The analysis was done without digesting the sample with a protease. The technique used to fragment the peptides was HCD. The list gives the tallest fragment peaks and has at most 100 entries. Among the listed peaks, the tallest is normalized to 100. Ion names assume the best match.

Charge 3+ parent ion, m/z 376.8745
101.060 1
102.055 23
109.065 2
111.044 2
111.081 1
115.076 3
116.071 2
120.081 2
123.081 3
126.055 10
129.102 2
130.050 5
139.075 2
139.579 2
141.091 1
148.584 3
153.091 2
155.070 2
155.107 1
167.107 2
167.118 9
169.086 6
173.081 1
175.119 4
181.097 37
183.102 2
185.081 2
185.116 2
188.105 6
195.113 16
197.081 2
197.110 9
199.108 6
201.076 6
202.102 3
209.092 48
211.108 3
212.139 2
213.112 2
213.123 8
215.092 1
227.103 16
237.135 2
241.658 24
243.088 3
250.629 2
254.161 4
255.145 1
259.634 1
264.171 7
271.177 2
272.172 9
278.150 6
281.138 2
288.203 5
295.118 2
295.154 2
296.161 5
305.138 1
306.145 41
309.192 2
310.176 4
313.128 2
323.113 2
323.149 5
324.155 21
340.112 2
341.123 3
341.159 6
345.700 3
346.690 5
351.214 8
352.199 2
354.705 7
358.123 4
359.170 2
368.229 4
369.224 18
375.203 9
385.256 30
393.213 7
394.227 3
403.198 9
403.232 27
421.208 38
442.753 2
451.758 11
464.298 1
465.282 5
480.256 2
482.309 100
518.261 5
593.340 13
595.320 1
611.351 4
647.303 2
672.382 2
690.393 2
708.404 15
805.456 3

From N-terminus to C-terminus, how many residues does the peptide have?
Its length is 10 residues.

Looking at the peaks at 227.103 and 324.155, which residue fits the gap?
Observed 97.052, residue mass 97.053, matched to proline (P).

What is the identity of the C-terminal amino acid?
Leucine or isoleucine, written L/I.

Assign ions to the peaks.
102.055: a1, 167.118: internal PP-CO, 195.113: internal PP, 199.108: a2, 209.092: b2-H2O, 227.103: b2, 241.658: y4²⁺, 254.161: internal PR, 271.177: y2-NH3, 288.203: y2, 296.161: a3, 306.145: b3-H2O, 324.155: b3, 345.700: y6-H2O²⁺, 351.214: internal PPR, 354.705: y6²⁺, 368.229: y3-NH3, 385.256: y3, 393.213: a4, 394.227: y7-H2O²⁺, 403.198: b4-H2O, 403.232: y7²⁺, 421.208: b4, 442.753: y8-H2O²⁺, 451.758: y8²⁺, 464.298: y4-H2O, 465.282: y4-NH3, 480.256: internal EPPR, 482.309: y4, 518.261: b5, 593.340: y5-H2O, 611.351: y5, 647.303: b6, 690.393: y6-H2O, 708.404: y6, 805.456: y7

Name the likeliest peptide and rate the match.
EPPPPEPPRI
Conf.: firm

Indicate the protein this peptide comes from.
CD99 antigen-like protein 2 (Cd99l2, Q8BIF0), residues 228 to 237.

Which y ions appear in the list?
y2, y3, y4, y5, y6, y7 and y8.

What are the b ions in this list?
b2, b3, b4, b5 and b6.

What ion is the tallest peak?
The ion y4 gives the peak at m/z 482.309; it corresponds to the last 4 residues (PPRI), charge 1+.